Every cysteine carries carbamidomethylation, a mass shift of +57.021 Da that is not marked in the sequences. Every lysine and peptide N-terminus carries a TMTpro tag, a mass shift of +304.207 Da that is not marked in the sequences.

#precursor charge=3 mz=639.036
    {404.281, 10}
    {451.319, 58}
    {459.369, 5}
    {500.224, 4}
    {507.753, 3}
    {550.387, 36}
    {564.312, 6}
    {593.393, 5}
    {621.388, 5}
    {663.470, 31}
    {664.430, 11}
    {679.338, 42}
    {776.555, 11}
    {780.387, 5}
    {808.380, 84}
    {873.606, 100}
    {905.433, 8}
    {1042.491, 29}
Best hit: VCDEPHPLLVK
Est. probability: 99%
Next best: -
Mods: only the fixed ones | Chemical formula: C74[13C]14H145N17[15N]4O23S | Bond coverage: 10 of 10 | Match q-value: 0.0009 | Taxon: Homo sapiens | Neutral mass: 1914.086 Da
Ion assignments:
    {404.281, 10} = b1
    {451.319, 58} = y1
    {459.369, 5} = ?
    {500.224, 4} = ?
    {507.753, 3} = ?
    {550.387, 36} = y2
    {564.312, 6} = b2
    {593.393, 5} = ?
    {621.388, 5} = ?
    {663.470, 31} = y3
    {664.430, 11} = ?
    {679.338, 42} = b3
    {776.555, 11} = y4
    {780.387, 5} = a4
    {808.380, 84} = b4
    {873.606, 100} = y5
    {905.433, 8} = b5
    {1042.491, 29} = b6

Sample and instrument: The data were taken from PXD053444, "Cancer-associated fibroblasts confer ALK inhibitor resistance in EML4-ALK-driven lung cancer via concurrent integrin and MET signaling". Organism of origin: Homo sapiens. The sample: run type: fraction series; extract: whole proteome (no phospho-enrichment); tmt channels: vehicle (DMSO) or ALK inhibitor (AL1), monoculture or coculture with fibroblasts, 4 replicates each; fraction: 15. Protease used: trypsin. Acquisition instrument: Q Exactive.